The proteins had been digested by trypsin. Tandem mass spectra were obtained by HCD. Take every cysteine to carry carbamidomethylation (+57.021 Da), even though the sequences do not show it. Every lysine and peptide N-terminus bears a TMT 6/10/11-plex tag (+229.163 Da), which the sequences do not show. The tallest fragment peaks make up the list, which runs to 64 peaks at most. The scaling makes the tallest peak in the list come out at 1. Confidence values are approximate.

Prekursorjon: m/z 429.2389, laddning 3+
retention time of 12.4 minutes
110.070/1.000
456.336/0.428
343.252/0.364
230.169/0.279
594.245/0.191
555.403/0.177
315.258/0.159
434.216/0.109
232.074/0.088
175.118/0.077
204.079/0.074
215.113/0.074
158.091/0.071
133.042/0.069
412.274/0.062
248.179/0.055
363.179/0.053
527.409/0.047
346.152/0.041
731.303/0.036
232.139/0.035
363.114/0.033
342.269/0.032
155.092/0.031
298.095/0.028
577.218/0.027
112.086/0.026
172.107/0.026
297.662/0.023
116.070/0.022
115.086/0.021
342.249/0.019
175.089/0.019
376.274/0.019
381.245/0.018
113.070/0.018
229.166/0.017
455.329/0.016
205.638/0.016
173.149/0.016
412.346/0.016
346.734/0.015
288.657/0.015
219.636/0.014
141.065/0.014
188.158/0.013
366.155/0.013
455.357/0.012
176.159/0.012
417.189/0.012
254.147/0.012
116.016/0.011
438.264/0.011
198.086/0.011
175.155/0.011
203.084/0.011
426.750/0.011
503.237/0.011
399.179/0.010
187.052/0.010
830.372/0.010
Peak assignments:
y1 +R: 175.118
y2 +G: 232.139
y3 +M: 363.179
y4 +A: 434.216
y5 +C: 594.245
y6 +H: 731.303
y6++: 366.155
y7 +V: 830.372
b1 +I: 343.252
b2 +L: 456.336
b3 +V: 555.403
b4++ +H: 346.734
b5++ +C: 426.750
y1-NH3: 158.091
y2-NH3: 215.113
y3-NH3: 346.152
y4-NH3: 417.189
y5-NH3: 577.218
a1: 315.258
a3: 527.409
int(AM-CO): 175.089
int(AM): 203.084
int(CA-CO): 204.079
int(CA): 232.074
int(HC): 298.095
int(CAM): 363.114
immonium H: 110.070
immonium R-NH3: 112.086
immonium C(cam): 133.042
intact tag: 230.169
Peptide candidates:
1. ILVHCAMGR: almost certain
Mods: only the fixed ones
Formula: C52[13C]4H97N16[15N]O13S2
Calculated mass: 1284.6998 Da
Mass error: -3.8 ppm
Neutral mass: 1284.695 Da
Order not fixed by the main ion series: none